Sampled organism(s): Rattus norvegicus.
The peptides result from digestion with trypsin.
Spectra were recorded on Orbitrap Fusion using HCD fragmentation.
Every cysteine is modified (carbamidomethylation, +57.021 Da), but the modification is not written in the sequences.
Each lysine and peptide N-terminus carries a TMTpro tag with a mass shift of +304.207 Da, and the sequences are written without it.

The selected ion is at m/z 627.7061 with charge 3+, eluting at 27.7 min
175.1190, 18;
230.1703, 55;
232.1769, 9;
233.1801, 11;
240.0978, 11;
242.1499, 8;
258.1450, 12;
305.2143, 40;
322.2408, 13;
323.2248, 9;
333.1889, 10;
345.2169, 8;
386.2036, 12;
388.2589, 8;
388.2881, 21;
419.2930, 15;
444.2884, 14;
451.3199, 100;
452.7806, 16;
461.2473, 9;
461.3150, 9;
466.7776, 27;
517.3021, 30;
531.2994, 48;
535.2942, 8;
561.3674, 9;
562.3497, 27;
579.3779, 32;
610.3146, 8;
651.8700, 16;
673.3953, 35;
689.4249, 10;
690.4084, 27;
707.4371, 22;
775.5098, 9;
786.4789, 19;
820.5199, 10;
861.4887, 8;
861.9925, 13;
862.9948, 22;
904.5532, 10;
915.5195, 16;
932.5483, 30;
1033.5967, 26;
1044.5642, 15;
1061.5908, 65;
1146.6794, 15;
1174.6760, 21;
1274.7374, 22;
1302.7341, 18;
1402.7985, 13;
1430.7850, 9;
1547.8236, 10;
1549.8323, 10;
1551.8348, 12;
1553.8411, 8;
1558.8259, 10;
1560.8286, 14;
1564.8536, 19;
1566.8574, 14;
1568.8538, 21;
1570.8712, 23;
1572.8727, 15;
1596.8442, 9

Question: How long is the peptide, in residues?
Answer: Peptide length = 10 residues.

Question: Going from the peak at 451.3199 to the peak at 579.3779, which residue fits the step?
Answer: The interval measures 128.0580 and matches glutamine (Q), residue mass 128.0586.

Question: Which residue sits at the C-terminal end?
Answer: Lysine, K.

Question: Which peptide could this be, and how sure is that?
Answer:
  RTQLEEIQQK (confidence 99%)

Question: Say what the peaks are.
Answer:
y1 451.3199
y2 579.3779
y3 707.4371
y4 820.5199
b1 461.3150
b5 932.5483
b5(2+) 466.7776
b6 1061.5908
b6(2+) 531.2994
b7 1174.6760
b8 1302.7341
b8(2+) 651.8700
b9 1430.7850
y2-18 561.3674
y2-17 562.3497
y3-18 689.4249
b3-17 673.3953
b4-17 786.4789
b5-17 915.5195
b6-17 1044.5642
a5 904.5532
a6 1033.5967
a7 1146.6794
a8 1274.7374
a9 1402.7985
internal QL 242.1499
cleaved tag 305.2143